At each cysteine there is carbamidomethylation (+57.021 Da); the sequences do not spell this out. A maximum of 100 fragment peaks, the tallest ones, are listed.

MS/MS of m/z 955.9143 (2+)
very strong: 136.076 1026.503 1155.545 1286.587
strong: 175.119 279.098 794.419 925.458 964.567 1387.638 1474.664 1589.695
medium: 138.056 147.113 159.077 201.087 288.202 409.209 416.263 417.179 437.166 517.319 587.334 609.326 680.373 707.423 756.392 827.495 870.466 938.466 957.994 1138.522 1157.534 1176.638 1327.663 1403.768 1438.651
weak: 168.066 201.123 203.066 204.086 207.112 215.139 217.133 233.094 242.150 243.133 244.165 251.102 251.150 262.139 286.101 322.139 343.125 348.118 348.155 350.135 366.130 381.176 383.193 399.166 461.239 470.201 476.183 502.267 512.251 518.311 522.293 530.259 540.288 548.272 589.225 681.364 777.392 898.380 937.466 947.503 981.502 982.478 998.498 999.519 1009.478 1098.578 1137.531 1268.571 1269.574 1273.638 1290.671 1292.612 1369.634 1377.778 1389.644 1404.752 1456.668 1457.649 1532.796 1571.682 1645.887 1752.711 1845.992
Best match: SAYDSTMETMNYTQIR - firm, 99%
Monoisotopic mass: 1909.8186 Da; Precursor error: -2.4 ppm; Intensity explained: 60%; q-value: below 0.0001; Neutral mass: 1909.814 Da; Residues the ladder does not order: S1-A2, Y12-T13
Peak assignments: 136.076 (imm Y); 159.077 (b2); 175.119 (y1); 203.066 (internal DS); 233.094 (internal TM); 242.150 (internal QI); 251.102 (internal YD-CO); 279.098 (internal YD); 288.202 (y2); 322.139 (b3); 348.118 (internal YDS-H2O); 350.135 (internal AYD); 366.130 (internal YDS); 416.263 (y3); 437.166 (b4); 476.183 (internal ETMN); 680.373 (y5); 777.392 (y6-NH3); 794.419 (y6); 925.458 (y7); 1009.478 (y8-NH3); 1026.503 (y8); 1137.531 (y9-H2O); 1138.522 (y9-NH3); 1155.545 (y9); 1268.571 (y10-H2O); 1269.574 (y10-NH3); 1286.587 (y10); 1369.634 (y11-H2O); 1387.638 (y11); 1456.668 (y12-H2O); 1457.649 (y12-NH3); 1474.664 (y12); 1571.682 (y13-H2O); 1589.695 (y13)

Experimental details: Material from Ovis aries was analysed. The peptides come from proteins digested with trypsin. Instrument for these spectra: Q Exactive.